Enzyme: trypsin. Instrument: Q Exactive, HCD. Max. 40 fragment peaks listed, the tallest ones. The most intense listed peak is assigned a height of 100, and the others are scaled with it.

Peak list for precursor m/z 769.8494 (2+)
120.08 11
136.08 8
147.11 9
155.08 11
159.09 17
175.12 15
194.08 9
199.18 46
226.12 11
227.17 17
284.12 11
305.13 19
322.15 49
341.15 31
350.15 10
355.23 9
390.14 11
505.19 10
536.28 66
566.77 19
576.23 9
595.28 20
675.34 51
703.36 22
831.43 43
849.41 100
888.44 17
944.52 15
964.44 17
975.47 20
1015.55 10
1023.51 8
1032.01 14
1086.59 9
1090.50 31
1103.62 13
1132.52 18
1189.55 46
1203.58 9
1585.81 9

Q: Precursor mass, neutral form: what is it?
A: M = (m/z − 1.00728) × 2 = 1537.684 Da.

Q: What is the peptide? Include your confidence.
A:
1. WYGPADPTDPTYR (0.99)

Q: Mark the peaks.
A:
* 136.08 = imm. Y
* 155.08 = GP internal
* 159.09 = imm. W
* 175.12 = y1
* 226.12 = GPA internal
* 284.12 = PAD internal
* 322.15 = a2
* 341.15 = GPAD internal
* 350.15 = b2
* 536.28 = y4
* 566.77 = y10++
* 595.28 = y11++
* 849.41 = y7
* 964.44 = y8
* 1132.52 = y10
* 1189.55 = y11

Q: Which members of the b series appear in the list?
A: b2.

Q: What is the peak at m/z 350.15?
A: m/z 350.15 = b2; the first 2 residues (WY), charge 1+.

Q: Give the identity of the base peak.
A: At m/z 849.41: y7, corresponding to the last 7 residues (PTDPTYR), charge 1+.

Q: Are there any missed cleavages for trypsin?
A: Zero missed sites.